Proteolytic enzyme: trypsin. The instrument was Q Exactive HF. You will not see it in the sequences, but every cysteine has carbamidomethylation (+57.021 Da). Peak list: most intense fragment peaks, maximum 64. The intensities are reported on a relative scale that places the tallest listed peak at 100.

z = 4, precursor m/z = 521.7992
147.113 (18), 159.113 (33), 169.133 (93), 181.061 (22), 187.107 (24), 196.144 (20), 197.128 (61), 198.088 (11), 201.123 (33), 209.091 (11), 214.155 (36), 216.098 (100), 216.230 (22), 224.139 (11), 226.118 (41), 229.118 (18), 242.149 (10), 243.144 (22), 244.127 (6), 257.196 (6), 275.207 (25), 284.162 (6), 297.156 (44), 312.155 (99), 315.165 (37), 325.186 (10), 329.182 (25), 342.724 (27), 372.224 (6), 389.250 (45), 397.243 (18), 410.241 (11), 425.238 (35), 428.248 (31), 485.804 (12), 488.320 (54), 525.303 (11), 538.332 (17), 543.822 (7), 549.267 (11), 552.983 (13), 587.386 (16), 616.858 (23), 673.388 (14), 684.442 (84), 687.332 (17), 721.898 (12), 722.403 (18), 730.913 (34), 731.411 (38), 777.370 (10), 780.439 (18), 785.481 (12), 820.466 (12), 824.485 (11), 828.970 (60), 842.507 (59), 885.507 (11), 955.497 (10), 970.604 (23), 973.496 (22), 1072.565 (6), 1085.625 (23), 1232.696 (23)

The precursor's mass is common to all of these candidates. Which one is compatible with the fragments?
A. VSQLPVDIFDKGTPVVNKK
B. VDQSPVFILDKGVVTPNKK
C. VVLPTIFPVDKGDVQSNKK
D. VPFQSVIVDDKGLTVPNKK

(A)
The b and y ions that match come to 24 for A, 8 for B, 3 for C and 4 for D.

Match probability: 99%
Peak annotations: 147.113: y1 | 275.207: y2 | 389.250: y3 | 488.320: y4 | 587.386: y5 | 684.442: y6 | 342.724: y6²⁺ | 785.481: y7 | 842.507: y8 | 970.604: y9 | 485.804: y9²⁺ | 1085.625: y10 | 1232.696: y11 | 616.858: y11²⁺ | 673.388: y12²⁺ | 730.913: y13²⁺ | 780.439: y14²⁺ | 828.970: y15²⁺ | 552.983: y15³⁺ | 885.507: y16²⁺ | 187.107: b2 | 315.165: b3 | 428.248: b4 | 525.303: b5 | 257.196: y2-H2O | 372.224: y3-NH3 | 721.898: y13-H2O²⁺ | 722.403: y13-NH3²⁺ | 297.156: b3-H2O | 410.241: b4-H2O | 159.113: a2 | 169.133: internal PV-CO | 197.128: internal PV | 198.088: internal SQ-H2O | 201.123: internal DI-CO | 214.155: internal QL-CO | 216.098: internal SQ | 229.118: internal DI | 242.149: internal QL | 243.144: internal NK | 244.127: internal DK | 312.155: internal PVD | 329.182: internal SQL | 397.243: internal TPVV | 425.238: internal LPVD | 538.332: internal PVVNK | 687.332: internal PVDIFD | 731.411: y13²⁺ iso1